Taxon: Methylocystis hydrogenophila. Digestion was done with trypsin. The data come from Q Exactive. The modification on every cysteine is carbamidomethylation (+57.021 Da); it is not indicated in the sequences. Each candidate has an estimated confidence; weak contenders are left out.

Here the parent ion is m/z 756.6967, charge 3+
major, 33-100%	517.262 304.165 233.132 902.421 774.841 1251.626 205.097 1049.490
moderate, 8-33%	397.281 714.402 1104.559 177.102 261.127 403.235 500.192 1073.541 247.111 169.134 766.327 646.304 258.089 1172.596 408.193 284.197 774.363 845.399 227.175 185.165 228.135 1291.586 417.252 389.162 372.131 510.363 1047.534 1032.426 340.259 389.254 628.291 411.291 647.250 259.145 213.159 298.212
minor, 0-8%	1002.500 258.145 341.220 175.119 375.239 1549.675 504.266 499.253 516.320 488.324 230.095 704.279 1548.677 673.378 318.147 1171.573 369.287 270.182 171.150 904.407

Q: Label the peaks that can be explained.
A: 517.262 (y5+), 646.304 (y6+ +E), 774.363 (y7+ +Q), 845.399 (y8+ +A), 902.421 (y9+ +G), 1049.490 (y10+ +F), 1291.586 (y12+ +NQ), 1548.677 (y14+ +PC), 774.841 (y14++), 205.097 (b2+ +GF), 304.165 (b3+ +V), 403.235 (b4+ +V), 516.320 (b5+ +L), 258.145 (y2-H2O+), 499.253 (y5-H2O+), 628.291 (y6-H2O+), 766.327 (y14-NH3++), 177.102 (a2+), 375.239 (a4+), 488.324 (a5+), 185.165 (internal VL-CO), 213.159 (internal VL), 230.095 (internal PC-CO), 258.089 (internal PC), 270.182 (internal VLG), 372.131 (internal PCN), 417.252 (internal VLGF), 500.192 (internal PCNQ), 704.279 (internal PCNQFG), 1549.675 (y14+ 13C)

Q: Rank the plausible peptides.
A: {"GFVVLGFPCNQFGAQEPGSEK": "99%"}
Probably mixed in: M(+15.99)IFGGFEPLLDEK/2 at m/z 756.38, with 261.127 (b2+), 408.193 (b3+), 504.266 (y4+), 714.402 (y6+), 1047.534 (y9+), 1104.559 (y10+), 1251.626 (y11+)